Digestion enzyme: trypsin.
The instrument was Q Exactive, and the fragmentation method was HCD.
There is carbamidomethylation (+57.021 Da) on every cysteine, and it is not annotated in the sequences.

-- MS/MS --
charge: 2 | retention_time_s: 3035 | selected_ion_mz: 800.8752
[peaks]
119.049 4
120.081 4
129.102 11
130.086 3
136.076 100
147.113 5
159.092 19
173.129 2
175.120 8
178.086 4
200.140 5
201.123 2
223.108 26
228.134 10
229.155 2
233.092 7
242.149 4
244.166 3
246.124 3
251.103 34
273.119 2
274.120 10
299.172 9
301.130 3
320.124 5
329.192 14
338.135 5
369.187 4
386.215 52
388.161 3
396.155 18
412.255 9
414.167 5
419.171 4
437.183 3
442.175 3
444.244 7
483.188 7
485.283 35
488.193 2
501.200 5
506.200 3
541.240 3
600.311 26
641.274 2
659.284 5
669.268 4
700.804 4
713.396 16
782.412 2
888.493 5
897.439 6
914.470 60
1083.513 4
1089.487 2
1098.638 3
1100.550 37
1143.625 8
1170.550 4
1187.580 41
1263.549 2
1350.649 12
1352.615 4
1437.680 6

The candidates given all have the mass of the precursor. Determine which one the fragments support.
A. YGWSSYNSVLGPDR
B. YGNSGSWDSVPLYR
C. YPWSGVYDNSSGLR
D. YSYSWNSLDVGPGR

The answer is D. Per candidate, the matched b and y ions number 2 for A, 3 for B, 2 for C and 14 for D.

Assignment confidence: very high, 99%
Annotation: 136.076 -> immonium Y, 159.092 -> immonium W, 173.129 -> internal-SL-CO, 175.120 -> y1, 201.123 -> internal-SL, 223.108 -> a2, 233.092 -> b2-H2O, 246.124 -> internal-SW-CO, 251.103 -> b2, 274.120 -> internal-SW, 301.130 -> internal-WN, 320.124 -> internal-SYS-H2O, 329.192 -> y3, 338.135 -> internal-SYS, 369.187 -> y4-NH3, 386.215 -> y4, 388.161 -> internal-SWN, 396.155 -> b3-H2O, 414.167 -> b3, 419.171 -> internal-YSW-H2O, 437.183 -> internal-YSW, 483.188 -> b4-H2O, 485.283 -> y5, 501.200 -> b4, 600.311 -> y6, 669.268 -> b5-H2O, 713.396 -> y7, 782.412 -> y8-H2O, 897.439 -> y9-NH3, 914.470 -> y9, 1083.513 -> y10-NH3, 1100.550 -> y10, 1170.550 -> y11-NH3, 1187.580 -> y11, 1350.649 -> y12, 1437.680 -> y13